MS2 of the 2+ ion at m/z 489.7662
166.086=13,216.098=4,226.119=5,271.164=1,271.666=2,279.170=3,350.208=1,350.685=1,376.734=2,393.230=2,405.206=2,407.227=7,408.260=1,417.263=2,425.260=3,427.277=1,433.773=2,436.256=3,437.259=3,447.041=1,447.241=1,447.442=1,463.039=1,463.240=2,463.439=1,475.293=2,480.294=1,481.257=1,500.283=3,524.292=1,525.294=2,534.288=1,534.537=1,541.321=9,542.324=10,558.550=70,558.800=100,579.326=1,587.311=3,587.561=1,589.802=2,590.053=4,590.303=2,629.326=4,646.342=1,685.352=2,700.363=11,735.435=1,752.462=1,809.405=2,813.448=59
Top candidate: KGSQVEALF (confident)
Mods: none; Precursor mass error: -0.4 ppm; Precursor neutral mass: 977.518 Da; Order not shown by the fragments: K1-V5
Peak labels:
mz,ion
813.45,b8+
166.09,y1+
700.36,b7+
407.23,b8++
629.33,b6+
279.17,y2+
500.28,b5+
350.21,y3+
350.69,b7++
481.26,parent-NH3++

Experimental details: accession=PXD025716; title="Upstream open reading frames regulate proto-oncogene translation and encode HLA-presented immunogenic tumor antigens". Species: Homo sapiens. Recorded for this sample: material: CD34-enriched hematopoietic progenitor cells from mobilized blood; clinical group: benign (no hematological malignancy); extract: HLA class I peptides (W6/32 immunoaffinity); method: nano-LC-MS/MS, Orbitrap Fusion Lumos, CID, positive. These peptides were analyzed without prior protease digestion. Fragmented using CID.